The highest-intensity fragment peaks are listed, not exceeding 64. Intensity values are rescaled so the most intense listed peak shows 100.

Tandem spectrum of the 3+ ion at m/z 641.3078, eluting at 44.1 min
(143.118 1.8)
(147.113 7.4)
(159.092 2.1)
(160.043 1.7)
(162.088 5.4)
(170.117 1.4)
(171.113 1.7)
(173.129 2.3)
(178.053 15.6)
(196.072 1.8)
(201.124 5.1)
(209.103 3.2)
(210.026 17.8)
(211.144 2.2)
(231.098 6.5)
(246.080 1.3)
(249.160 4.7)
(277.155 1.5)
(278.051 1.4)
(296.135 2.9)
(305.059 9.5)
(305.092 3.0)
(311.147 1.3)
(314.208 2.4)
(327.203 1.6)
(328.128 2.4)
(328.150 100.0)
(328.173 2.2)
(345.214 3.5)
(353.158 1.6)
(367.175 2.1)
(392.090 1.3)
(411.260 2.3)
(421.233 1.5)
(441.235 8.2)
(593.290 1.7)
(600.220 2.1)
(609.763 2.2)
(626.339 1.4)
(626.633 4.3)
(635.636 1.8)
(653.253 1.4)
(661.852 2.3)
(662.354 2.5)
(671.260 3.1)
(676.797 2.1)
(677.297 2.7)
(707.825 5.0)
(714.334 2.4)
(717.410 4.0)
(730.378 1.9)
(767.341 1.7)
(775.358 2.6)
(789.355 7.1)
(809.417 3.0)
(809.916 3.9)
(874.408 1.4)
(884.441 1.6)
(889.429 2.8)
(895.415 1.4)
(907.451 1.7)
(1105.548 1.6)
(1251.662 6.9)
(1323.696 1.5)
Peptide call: [Carbamidomethyl]-SC[Carbamidomethyl]GTHAPYMRPVYPTK - 80%
Fragment assignments: 147.113 = y1, 305.092 = b2, 327.203 = y3-H2O, 345.214 = y3, 593.290 = y15³⁺, 600.220 = b5, 609.763 = b10²⁺, 626.339 = y10²⁺, 635.636 = parent-NH3³⁺, 653.253 = b6-H2O, 661.852 = y11²⁺, 662.354 = y11²⁺ iso1, 671.260 = b6, 707.825 = b12²⁺, 730.378 = y12²⁺, 789.355 = b13²⁺, 809.417 = y14²⁺, 809.916 = y14²⁺ iso1, 889.429 = y15²⁺, 1251.662 = y10

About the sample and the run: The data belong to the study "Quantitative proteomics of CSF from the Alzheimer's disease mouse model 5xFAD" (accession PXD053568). Taxonomy: Mus musculus. The study tests how amyloid pathology in the 5xFAD Alzheimer's disease mouse model changes the cerebrospinal fluid proteome, using an improved CSF collection method. CSF from 7-month-old 5xFAD mice and wild-type littermates (n = 5 each) was analysed by label-free LC-MS/MS with both data-dependent and data-independent acquisition. 5 µL CSF digested with LysC/trypsin in ammonium bicarbonate with deoxycholate, reduced and alkylated, STAGE-tip C18 desalting; EASY-nLC 1000, 120 min gradient, Q Exactive HF, DDA and DIA; label-free quantification. Sample details: material: cerebrospinal fluid. Digestion protease: trypsin. The instrument in this experiment was Q Exactive HF; ions were fragmented by HCD.